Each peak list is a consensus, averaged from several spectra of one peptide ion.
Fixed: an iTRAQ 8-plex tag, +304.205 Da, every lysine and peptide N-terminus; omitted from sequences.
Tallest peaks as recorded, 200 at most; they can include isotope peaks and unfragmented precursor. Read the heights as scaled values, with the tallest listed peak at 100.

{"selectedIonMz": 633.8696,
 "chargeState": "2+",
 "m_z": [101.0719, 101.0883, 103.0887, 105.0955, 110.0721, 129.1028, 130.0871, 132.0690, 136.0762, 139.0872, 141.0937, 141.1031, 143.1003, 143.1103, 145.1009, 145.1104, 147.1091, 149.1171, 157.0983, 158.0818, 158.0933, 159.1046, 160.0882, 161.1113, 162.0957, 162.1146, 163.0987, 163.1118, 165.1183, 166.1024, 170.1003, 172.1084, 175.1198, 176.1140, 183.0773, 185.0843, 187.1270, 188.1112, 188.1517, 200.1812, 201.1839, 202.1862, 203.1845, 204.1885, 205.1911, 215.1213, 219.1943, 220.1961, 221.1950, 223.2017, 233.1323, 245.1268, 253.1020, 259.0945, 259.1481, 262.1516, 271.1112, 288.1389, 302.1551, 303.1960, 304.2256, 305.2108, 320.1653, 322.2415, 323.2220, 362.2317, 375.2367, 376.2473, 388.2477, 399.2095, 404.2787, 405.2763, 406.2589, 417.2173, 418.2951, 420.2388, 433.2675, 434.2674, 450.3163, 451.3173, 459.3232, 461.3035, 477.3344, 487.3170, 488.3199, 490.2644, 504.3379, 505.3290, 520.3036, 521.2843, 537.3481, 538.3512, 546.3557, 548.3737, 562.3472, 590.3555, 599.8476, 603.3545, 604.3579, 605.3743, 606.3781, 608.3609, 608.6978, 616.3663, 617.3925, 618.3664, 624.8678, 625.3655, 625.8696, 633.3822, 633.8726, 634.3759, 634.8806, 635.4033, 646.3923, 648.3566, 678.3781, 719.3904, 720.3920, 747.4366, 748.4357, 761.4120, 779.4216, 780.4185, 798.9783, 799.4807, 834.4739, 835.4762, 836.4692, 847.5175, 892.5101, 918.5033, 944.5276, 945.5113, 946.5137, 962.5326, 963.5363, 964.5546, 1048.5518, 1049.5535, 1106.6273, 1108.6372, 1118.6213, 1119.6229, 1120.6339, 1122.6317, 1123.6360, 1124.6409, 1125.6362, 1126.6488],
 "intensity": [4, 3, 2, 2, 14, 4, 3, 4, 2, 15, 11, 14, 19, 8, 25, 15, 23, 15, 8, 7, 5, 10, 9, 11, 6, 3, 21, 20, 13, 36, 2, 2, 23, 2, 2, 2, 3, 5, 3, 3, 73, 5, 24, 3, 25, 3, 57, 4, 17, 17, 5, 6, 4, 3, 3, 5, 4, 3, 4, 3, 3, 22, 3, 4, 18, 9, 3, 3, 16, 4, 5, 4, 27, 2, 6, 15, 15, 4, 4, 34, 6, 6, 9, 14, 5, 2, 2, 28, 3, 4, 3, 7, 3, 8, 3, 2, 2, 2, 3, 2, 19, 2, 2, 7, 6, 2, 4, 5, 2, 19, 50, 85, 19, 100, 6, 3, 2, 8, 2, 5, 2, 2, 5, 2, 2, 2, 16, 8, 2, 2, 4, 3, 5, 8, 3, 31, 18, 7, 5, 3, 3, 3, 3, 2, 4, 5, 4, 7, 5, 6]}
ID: QSTGTLLSR - fairly confident
Explained intensity: 14%; Protein match: ATP-dependent lipid A-core flippase (msbA, P60752); Organism: Escherichia coli; Order not fixed by the main ion series: none
Identified fragments: 175.1198 [y1] | 262.1516 [y2] | 375.2367 [y3] | 646.3923 [y6] | 747.4366 [y7] | 834.4739 [y8] | 433.2675 [b1] | 520.3036 [b2] | 678.3781 [b4] | 779.4216 [b5] | 892.5101 [b6] | 158.0933 [y1-NH3] | 245.1268 [y2-NH3] | 761.4120 [b5-H2O] | 405.2763 [a1] | 624.8678 [precursor-H2O++] | 625.3655 [precursor-NH3++] | 633.8726 [precursor++] | 101.0719 [imm Q] | 305.2108 [intact tag] | 434.2674 [b1 iso1] | 625.8696 [precursor-NH3++ iso1] | 748.4357 [y7 iso1] | 780.4185 [b5 iso1] | 835.4762 [y8 iso1] | 836.4692 [y8 iso2]

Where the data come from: The sample was taken from Escherichia coli. Dissociation method: HCD.